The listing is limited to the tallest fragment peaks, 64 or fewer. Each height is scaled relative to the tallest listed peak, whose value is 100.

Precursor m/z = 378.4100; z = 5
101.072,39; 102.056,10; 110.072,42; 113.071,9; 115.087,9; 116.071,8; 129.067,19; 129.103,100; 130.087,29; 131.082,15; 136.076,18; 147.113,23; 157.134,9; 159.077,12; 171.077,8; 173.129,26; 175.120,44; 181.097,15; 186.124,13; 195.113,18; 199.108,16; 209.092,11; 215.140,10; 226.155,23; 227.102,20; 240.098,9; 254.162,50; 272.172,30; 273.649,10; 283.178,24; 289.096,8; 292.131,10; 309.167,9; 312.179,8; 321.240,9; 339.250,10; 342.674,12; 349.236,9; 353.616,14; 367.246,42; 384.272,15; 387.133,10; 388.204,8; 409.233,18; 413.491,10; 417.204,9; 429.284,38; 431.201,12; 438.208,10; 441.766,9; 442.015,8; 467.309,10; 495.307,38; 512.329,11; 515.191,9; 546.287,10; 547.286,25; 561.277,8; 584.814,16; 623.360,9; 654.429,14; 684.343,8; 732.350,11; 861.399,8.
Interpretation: RPIQQPPEC[Carbamidomethyl]QPKPGKK [confident]
Modifications: carbamidomethylation on C9; Chemical formula: C82H138N26O23S; Theoretical neutral mass: 1887.0149 Da; Error: -0.7 ppm; Explained intensity: 49%; Bonds covered: 9 of 15; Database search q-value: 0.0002; Source protein: Fe-S cluster assembly protein dre2 (dre2, Q871G3); Protein positions: 227-242; Observed mass: 1887.014 Da; Residues whose order the peaks leave open: R1-P2, E8-Q10, P11-K12, P13-K15
Annotated peaks: 101.072 [imm Q]; 102.056 [imm E]; 129.103 [y1-H2O]; 130.087 [y1-NH3]; 147.113 [y1]; 175.120 [b3-H2O 2+]; 254.162 [b2]; 283.178 [KPG internal]; 312.179 [b5 2+]; 339.250 [a3]; 349.236 [b3-H2O]; 367.246 [b3]; 387.133 [PEC[Carbamidomethyl] internal]; 409.233 [b7 2+]; 429.284 [y4]; 467.309 [a4]; 495.307 [b4]; 515.191 [PEC[Carbamidomethyl]Q internal]; 584.814 [y10 2+]; 623.360 [b5]; 654.429 [y6]

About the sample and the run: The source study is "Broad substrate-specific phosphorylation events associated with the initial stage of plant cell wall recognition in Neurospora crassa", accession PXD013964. The material is from Neurospora crassa. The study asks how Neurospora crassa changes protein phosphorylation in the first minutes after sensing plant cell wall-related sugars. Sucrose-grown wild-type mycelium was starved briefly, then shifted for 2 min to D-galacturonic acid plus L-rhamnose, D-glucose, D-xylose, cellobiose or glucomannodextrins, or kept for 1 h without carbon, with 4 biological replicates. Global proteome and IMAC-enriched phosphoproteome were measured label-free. Sample details: strain: FGSC 2489; genotype: wild type; medium: Vogel's salts, pre-grown on 2% sucrose; treatment: D-xylose; dose: 2 mM; time: 2 minute. The enzyme used for digestion was trypsin. The data come from Q Exactive.